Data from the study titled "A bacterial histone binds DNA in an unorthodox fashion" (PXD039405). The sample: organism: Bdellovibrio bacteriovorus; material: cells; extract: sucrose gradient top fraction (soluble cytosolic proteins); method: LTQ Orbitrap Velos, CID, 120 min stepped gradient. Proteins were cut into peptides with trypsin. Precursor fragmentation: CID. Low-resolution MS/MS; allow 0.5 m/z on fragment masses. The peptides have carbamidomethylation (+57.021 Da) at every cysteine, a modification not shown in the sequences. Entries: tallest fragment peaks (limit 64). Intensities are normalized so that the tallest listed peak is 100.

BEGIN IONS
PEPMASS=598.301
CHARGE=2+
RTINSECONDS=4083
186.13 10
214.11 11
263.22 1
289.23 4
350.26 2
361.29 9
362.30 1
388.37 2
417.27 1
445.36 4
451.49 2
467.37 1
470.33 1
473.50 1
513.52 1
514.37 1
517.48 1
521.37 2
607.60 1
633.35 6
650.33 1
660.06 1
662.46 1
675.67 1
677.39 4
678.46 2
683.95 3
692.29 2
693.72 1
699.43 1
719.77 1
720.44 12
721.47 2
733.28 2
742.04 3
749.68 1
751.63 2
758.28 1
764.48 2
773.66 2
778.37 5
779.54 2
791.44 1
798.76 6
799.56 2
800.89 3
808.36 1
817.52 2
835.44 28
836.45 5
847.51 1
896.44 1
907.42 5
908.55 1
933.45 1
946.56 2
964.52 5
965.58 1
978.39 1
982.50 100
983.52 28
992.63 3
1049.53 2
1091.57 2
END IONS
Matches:
1) NVFDSSTGVAAK: confident
Modifications: none
Molecular formula: C51H82N14O19
Bonds covered: 5 of 11
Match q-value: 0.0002
Organism: Bdellovibrio bacteriovorus
Precursor neutral mass: 1194.587 Da
Order not fixed by the main ion series: N1-V2, S5-T7, G8-V9, A10-K12
Assigned peaks: 186.13 (a2); 214.11 (b2); 289.23 (y3); 361.29 (b3); 362.30 (b3 iso1); 445.36 (y5); 720.44 (y8); 721.47 (y8 iso1); 733.28 (b7-H2O); 835.44 (y9); 836.45 (y9 iso1); 907.42 (b9); 908.55 (b9 iso1); 964.52 (y10-H2O); 982.50 (y10); 983.52 (y10 iso1)